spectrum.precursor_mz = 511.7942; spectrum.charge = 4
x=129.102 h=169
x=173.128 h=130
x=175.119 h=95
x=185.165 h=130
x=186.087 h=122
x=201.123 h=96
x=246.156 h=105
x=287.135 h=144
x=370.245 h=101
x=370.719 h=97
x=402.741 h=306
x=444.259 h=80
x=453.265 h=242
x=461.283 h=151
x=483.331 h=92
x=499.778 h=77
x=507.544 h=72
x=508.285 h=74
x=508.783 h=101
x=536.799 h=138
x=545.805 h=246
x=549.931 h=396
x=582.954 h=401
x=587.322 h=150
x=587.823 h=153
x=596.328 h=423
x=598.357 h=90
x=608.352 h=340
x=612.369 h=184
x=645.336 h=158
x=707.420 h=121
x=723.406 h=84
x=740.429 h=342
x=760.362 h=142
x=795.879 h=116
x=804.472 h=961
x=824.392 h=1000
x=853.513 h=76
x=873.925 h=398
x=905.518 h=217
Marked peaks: 175.12 = y1, 246.16 = y2, 461.28 = y4, 608.35 = y5, 707.42 = y6, 804.47 = y7, 402.74 = y7++, 905.52 = y8, 453.27 = y8++, 545.81 = y10++, 596.33 = y11++, 370.25 = b4, 483.33 = b5, 612.37 = b6, 740.43 = b7, 370.72 = b7++, 853.51 = b8, 444.26 = y4-NH3, 508.29 = y9-H2O++, 508.78 = y9-NH3++, 536.80 = y10-H2O++, 587.32 = y11-H2O++, 723.41 = b7-NH3, 186.09 = internal-GQ, 287.14 = internal-TGQ, 587.82 = y11-H2O++ isotope
Peptide: AAKVLEQLTGQTPVFSKAR, 0.99
Formula: C91H154N26O27; Monoisotopic mass: 2043.1477 Da; Mass error: +0.0 ppm; Matched intensity: 60%; Bond coverage: 13 of 18; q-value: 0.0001; Source protein: Large ribosomal subunit protein uL5 (RPL11, P62913); Residues: 36-54; Order taken from the database: A1-V4, G10-Q11, S16-K17

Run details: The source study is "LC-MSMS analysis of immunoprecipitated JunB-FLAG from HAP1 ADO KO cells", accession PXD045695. The sample originates from Homo sapiens. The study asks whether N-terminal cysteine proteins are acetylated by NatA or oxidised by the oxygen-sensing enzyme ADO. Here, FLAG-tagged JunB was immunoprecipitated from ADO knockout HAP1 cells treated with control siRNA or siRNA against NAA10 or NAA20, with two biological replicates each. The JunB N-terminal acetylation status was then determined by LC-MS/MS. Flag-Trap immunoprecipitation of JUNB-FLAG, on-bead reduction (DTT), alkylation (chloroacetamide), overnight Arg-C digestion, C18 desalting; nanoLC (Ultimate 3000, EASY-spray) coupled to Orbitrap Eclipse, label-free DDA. Conditions of this sample: strain: HAP1; material: cells; genotype: ADO knockout, transfected with JUNB-FLAG plasmid; health: chronic myelogenous leukemia derived cell line; treatment: non-targeting control siRNA; dose: 25 nM siRNA; medium: IMDM; extract: JUNB-FLAG immunoprecipitation (Flag-Trap), Arg-C digest. These are HCD spectra acquired on Orbitrap Eclipse.